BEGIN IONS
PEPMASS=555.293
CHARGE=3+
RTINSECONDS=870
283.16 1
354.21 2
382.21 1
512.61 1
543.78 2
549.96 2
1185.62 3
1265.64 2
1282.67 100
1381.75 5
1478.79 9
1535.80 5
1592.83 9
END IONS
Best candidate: AGGPVPVTQSDRPNIR - strong, 90%
PTMs: none; Calculated mass: 1662.8802 Da; Cleavages seen: 7 of 15; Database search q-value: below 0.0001; Protein match: Uncharacterized protein (PDIGIT_LOCUS8847, A0A9W4UJD2); Location: 388-403
Fragment ions: y9 2+ at 543.78, y10 +V at 1185.62, y11 +P at 1282.67, y12 +V at 1381.75, y13 +P at 1478.79, y14 +G at 1535.80, y14 3+ at 512.61, y15 +G at 1592.83, b5 at 382.21, y11-NH3 at 1265.64, a5 at 354.21

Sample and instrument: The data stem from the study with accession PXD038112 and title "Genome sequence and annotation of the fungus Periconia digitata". The sample material stems from Periconia digitata. Experimental condition: strain: Y3 (CNCM I-4278); material: mycelium. The digesting enzyme was trypsin. Measured on timsTOF Pro.